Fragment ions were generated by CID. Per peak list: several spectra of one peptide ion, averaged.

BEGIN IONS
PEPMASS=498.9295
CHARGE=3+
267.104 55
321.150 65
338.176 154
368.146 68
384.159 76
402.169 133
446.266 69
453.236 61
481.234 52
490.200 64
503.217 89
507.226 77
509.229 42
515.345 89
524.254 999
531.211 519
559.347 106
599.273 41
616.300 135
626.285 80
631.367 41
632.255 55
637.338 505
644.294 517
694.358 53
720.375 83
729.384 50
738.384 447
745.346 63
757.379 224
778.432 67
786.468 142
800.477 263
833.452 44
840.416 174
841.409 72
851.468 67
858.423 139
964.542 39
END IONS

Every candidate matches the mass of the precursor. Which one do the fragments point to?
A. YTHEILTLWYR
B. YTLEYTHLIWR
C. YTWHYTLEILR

Answer: A
Tally of matched b and y ions: 11 for A, 1 for B and 0 for C.

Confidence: 0.99
Ion assignments:
- y3, 524.254
- b4, 531.211
- b5, 644.294
- y4, 637.338
- y5, 738.384
- b6, 757.379
- b7-H2O, 840.416
- y2, 338.176
- b7, 858.423
- a5, 616.300
- b3, 402.169
- a4, 503.217
- y5-H2O, 720.375
- b5-H2O, 626.285
- y3-NH3, 507.226
- b3-H2O, 384.159
- b7-H2O isotope, 841.409
- int THE, 368.146
- y6, 851.468
- y2-NH3, 321.150
- int HE, 267.104
- int THEI, 481.234
- a6, 729.384
- y6-H2O, 833.452
- y7, 964.542